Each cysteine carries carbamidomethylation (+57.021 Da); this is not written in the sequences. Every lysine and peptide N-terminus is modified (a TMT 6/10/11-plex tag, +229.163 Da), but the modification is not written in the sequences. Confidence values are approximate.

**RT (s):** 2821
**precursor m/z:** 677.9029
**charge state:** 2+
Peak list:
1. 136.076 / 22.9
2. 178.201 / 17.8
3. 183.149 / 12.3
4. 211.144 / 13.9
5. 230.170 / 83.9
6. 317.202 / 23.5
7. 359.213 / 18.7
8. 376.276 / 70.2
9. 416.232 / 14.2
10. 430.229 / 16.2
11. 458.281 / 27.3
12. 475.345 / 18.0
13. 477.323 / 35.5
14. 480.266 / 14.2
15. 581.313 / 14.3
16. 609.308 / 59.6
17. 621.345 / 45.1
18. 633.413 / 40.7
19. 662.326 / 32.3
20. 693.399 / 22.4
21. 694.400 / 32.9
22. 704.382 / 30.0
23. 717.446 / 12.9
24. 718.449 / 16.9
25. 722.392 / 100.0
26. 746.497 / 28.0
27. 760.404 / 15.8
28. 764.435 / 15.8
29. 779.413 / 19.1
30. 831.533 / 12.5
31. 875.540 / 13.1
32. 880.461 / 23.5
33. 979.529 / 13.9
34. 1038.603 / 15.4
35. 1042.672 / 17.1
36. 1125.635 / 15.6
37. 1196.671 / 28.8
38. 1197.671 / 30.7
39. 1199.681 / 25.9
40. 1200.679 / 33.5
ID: SYEIGTVK
Estimated probability: 0.99
Also possible: n/a
Modified residues: only the fixed ones | Molecular formula: C56[13C]8H105N11[15N]2O18 | Intensity explained: 56% | Bonds covered: 7 of 7 | From protein: Oxidoreductase NAD-binding domain-containing protein 1 (Oxnad1, Q8VE38) | Residues: 203-210 | Taxon: Mus musculus | Precursor neutral mass: 1353.791 Da | Residues whose order the peaks leave open: none
What each peak is:
- 376.276: y1
- 475.345: y2
- 633.413: y4
- 746.497: y5
- 875.540: y6
- 1038.603: y7
- 317.202: b1
- 480.266: b2
- 609.308: b3
- 722.392: b4
- 779.413: b5
- 880.461: b6
- 979.529: b7
- 704.382: b4-H2O
- 581.313: a3
- 694.400: a4
- 136.076: imm. Y
- 230.170: intact tag

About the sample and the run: The analysed material came from Mus musculus. Recorded for this sample: run type: fraction series; material: liver; genotype: Hlcs floxed; time: 24 h fasted; tmt mix: eGFP-injected control and iCre-injected Hlcs liver knockout; fraction: 3. Cleaved with trypsin. For these measurements the instrument was Orbitrap Fusion Lumos and fragmentation was done by HCD.